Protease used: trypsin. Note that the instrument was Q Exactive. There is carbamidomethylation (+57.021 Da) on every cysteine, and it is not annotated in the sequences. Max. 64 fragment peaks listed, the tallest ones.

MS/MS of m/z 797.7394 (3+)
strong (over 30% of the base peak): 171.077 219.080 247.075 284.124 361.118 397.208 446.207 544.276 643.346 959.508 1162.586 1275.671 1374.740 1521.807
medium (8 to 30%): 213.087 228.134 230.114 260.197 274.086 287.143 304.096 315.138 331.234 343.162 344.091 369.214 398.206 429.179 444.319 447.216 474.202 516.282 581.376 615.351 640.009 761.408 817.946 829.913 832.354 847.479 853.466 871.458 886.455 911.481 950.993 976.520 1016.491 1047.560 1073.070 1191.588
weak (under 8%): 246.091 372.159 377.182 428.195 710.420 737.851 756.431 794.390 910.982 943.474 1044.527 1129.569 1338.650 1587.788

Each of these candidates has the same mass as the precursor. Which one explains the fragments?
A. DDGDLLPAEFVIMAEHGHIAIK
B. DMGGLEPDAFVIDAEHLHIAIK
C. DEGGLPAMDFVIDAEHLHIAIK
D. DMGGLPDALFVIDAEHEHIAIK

DMGGLPDALFVIDAEHEHIAIK, choice D. Matching b and y ions: 4 for A, 11 for B, 4 for C and 22 for D.

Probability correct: 99%
Peak identities: 213.087 is int PD, 219.080 is a2, 228.134 is int GGL, 246.091 is int MGG, 247.075 is b2, 260.197 is y2, 284.124 is int PDA, 304.096 is b3, 331.234 is y3, 361.118 is b4, 397.208 is int LPDA, 444.319 is y4, 446.207 is a5, 447.216 is a5 13C, 474.202 is b5, 544.276 is int PDALF, 581.376 is y5, 643.346 is int PDALFV, 710.420 is y6, 761.408 is y13++, 817.946 is y14++, 847.479 is y7, 853.466 is y15++, 910.982 is y16++, 911.481 is y16++ 13C, 950.993 is y17-NH3++, 959.508 is y17++, 976.520 is y8, 1047.560 is y9, 1073.070 is y20++, 1162.586 is y10, 1275.671 is y11, 1374.740 is y12, 1521.807 is y13